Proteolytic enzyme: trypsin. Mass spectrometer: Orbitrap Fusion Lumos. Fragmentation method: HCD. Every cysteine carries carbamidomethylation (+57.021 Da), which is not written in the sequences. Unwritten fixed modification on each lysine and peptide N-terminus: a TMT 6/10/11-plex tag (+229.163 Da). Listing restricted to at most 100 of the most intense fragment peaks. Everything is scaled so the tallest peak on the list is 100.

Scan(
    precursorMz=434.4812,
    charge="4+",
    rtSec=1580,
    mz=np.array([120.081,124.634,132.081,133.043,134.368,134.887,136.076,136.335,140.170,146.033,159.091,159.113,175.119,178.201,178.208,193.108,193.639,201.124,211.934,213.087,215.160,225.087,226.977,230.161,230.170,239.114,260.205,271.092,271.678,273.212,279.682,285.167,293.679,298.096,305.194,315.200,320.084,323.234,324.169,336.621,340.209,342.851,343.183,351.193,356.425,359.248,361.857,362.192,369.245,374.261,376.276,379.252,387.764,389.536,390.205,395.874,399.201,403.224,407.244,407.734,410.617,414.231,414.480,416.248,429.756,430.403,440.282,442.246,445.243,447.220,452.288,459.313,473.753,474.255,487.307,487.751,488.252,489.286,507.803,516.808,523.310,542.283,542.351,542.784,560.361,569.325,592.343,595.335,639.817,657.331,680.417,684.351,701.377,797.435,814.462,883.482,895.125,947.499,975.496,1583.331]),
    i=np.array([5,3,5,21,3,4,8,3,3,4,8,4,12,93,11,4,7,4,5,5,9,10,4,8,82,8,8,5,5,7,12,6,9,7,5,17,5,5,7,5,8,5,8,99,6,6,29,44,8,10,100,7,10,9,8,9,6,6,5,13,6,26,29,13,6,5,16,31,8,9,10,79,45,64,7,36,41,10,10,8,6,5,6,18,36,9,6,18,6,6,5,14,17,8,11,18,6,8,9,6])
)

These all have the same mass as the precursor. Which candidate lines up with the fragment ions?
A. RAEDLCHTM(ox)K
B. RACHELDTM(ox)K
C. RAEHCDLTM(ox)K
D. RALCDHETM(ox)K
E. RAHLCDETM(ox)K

Which one? A, RAEDLCHTM(ox)K.

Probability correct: 99%
Fragment matches: imm. C(cam) 133.043, b1^2 193.639, whole tag 230.170, b3-NH3^2 285.167, b3^2 293.679, b4^2 351.193, y1-NH3 359.248, y1 376.276, b5^2 407.734, b2-NH3 440.282, y2-CH4SO 459.313, b6^2 487.751, b6^2 M+1 488.252, y2 523.310, y3-CH4SO 560.361, b3-NH3 569.325, b4-NH3 684.351, b4 701.377, b5-NH3 797.435, b5 814.462